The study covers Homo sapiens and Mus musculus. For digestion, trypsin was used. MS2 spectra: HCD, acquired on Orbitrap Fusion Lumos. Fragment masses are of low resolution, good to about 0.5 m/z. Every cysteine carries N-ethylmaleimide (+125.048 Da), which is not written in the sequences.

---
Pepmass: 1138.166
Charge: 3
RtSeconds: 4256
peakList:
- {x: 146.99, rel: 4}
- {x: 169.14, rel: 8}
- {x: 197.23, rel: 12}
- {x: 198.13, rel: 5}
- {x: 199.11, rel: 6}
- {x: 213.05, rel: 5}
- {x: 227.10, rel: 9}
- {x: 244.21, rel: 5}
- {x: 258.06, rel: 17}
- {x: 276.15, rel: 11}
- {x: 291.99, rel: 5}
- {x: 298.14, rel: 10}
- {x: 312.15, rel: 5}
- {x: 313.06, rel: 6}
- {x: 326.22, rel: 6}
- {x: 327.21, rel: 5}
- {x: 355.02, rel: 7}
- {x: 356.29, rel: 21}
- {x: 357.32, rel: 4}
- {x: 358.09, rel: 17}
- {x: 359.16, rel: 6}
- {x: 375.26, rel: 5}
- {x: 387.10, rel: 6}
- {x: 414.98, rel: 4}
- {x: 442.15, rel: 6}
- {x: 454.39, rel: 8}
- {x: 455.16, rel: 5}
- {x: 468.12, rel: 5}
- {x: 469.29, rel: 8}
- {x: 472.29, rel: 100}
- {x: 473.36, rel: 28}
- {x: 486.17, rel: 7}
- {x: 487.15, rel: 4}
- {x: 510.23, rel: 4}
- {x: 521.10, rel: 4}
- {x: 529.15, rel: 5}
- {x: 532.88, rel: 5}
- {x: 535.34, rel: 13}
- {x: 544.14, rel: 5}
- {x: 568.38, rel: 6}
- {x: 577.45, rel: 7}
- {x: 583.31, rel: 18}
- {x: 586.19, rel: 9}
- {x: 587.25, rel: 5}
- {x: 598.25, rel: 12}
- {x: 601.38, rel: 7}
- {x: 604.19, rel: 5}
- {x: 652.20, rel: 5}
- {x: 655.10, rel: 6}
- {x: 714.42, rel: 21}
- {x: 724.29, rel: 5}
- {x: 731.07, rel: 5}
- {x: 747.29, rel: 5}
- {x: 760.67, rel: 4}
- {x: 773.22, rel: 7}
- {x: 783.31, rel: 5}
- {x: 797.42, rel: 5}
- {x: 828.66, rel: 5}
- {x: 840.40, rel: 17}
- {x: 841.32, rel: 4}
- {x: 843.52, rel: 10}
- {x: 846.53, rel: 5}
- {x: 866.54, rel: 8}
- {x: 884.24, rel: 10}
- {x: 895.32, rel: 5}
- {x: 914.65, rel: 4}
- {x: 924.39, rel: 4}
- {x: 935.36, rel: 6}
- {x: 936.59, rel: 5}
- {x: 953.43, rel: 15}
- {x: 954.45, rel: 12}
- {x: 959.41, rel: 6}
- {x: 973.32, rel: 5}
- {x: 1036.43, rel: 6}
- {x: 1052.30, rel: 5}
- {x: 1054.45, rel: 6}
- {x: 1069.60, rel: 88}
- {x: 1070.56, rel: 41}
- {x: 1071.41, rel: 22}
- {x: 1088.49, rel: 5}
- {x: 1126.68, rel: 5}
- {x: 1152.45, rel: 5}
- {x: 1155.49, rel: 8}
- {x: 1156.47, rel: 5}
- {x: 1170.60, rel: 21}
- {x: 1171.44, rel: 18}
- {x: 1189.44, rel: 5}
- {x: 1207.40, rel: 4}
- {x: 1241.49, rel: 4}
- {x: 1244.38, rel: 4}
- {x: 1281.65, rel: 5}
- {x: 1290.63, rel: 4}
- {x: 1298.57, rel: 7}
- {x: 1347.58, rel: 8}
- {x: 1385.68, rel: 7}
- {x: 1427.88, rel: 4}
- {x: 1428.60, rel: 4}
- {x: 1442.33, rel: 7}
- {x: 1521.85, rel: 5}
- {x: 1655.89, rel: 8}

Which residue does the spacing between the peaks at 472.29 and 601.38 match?
They sit 129.09 apart, and that matches glutamate (E) (residue mass 129.04).

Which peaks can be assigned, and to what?
ion	m/z
y2 +EK	276.15
y3 +V	375.26
y4 +P	472.29
y5 +E	601.38
y6 +L	714.42
y7 +E	843.52
y9 +PE	1069.60
y9++	535.34
y10 +T	1170.60
y11 +Q	1298.57
y13 +CE	1655.89
b5	442.15
b8 +PDE	783.31
b9 +G	840.40
b10 +I	953.43
b11 +T	1054.45
b12 +T	1155.49
b14 +TE	1385.68
y2-H2O	258.06
y5-H2O	583.31
y11-NH3	1281.65
b11-H2O	1036.43
y6++ or y3-NH3	358.09
y4 M+1	473.36
b9 M+1	841.32
y9 M+1	1070.56
b12 M+1	1156.47
y10 M+1	1171.44

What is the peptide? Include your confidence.
GPAESPDEGITTTEGEGECEQTPEELEPVEK (prob. 0.99)

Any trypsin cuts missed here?
No, none.

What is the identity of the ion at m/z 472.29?
m/z 472.29: y4, the last 4 residues (PVEK), charge 1+.